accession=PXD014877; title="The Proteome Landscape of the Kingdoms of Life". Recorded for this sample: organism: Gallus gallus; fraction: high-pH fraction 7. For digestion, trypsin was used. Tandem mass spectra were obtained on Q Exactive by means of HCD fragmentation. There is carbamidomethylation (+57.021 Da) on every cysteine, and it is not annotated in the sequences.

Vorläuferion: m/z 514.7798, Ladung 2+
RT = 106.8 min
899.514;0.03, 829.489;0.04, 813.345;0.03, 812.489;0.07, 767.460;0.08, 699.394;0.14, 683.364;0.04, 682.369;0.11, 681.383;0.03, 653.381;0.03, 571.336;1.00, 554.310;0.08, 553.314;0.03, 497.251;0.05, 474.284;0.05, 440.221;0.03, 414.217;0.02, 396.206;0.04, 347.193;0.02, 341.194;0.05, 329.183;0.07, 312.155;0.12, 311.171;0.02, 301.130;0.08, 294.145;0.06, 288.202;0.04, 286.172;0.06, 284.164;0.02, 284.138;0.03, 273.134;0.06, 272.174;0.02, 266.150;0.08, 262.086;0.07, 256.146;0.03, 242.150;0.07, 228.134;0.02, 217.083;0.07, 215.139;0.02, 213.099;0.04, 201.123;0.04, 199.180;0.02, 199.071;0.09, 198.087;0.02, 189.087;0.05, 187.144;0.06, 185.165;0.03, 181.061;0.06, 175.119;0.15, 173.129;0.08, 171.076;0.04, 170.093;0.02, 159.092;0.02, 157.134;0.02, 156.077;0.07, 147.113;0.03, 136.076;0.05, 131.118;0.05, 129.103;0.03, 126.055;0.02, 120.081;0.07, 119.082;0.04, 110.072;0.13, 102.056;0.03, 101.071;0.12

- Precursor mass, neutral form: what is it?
  1027.545 Da, i.e. (m/z − 1.00728) × 2.

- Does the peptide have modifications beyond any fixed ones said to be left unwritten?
  Negative.

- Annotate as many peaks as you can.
  imm Q at 101.071, a(1)+ at 102.056, imm W at 159.092, internal-SL-CO at 173.129, y(1)+ at 175.119, a(2)+ at 189.087, b(2)-H2O+ at 199.071, internal-SL at 201.123, b(2)+ at 217.083, internal-LQ at 242.150, internal-PW-CO at 256.146, internal-PW at 284.138, y(4)++ at 286.172, y(2)+ at 288.202, internal-SLQ-H2O at 311.171, b(3)-H2O+ at 312.155, internal-SLQ at 329.183, y(3)+ at 474.284, y(4)-NH3+ at 554.310, y(4)+ at 571.336, y(5)-NH3+ at 682.369, y(5)+ at 699.394, y(7)+ at 899.514

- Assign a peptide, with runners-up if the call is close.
  ESLQPWLR
Probability: 99%

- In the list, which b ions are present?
  b2.

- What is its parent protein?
  phosphoinositide 5-phosphatase (INPP5B, A0A8V0YD39, Gallus gallus), residues 426 to 433.

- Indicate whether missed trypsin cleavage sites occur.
  Count: 0.

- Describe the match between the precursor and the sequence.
  Computed m/z 514.7798, giving 0.0 ppm error.